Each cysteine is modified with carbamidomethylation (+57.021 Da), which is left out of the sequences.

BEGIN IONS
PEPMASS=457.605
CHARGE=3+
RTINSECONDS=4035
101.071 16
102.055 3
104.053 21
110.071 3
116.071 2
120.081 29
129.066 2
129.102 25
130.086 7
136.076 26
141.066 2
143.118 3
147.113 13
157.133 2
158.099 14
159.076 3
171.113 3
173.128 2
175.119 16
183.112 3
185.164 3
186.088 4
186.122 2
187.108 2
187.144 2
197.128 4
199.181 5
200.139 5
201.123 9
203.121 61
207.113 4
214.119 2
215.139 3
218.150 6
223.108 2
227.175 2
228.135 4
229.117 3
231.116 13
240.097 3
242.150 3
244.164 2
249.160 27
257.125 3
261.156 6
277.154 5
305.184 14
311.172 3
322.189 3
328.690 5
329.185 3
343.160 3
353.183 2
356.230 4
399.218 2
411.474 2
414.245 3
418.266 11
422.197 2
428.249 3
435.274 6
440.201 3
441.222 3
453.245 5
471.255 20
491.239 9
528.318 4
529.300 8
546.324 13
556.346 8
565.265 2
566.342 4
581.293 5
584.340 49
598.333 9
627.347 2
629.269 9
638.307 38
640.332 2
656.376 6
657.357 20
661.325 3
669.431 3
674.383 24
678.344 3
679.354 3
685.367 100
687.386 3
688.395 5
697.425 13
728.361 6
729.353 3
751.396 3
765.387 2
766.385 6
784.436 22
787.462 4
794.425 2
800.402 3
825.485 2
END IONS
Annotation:
ion	m/z
Q immonium	101.071
y(1)-H2O	129.102
y(1)-NH3	130.086
y(1)	147.113
b(2)	186.122
y(2)-H2O	200.139
y(2)-NH3	201.123
y(2)	218.150
GGI internal	228.135
y(3)	305.184
y(6)-H2O²⁺	328.690
y(6)-NH3²⁺	329.185
GGID internal	343.160
b(4)	356.230
y(4)	418.266
b(5)-H2O	453.245
b(5)	471.255
y(5)-H2O	528.318
y(5)-NH3	529.300
y(5)	546.324
a(6)	556.346
b(6)	584.340
y(6)-H2O	656.376
y(6)-NH3	657.357
a(7)	669.431
y(6)	674.383
b(7)	697.425
y(7)	787.462
b(8)	825.485
Leading candidate: KGGIDLLQQISAK
ID confidence: 0.99
PTMs: none
Molecular formula: C60H107N17O19
Calculated monoisotopic mass: 1369.7929 Da
Intensity explained: 35%
Bond coverage: 10 of 12
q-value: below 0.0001
Precursor neutral mass: 1369.793 Da
Looks chimeric with: MVSYLFR (2+), giving y(1) 175.119, b(2) 231.116, y(2) 322.189, y(3) 435.274, y(4) 598.333, y(5) 685.367, y(6) 784.436

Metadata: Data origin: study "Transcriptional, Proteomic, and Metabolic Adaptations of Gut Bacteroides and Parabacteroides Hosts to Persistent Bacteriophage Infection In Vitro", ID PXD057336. Digestion: trypsin. Instrument used: Orbitrap Exploris 480. Fragmentation used: HCD.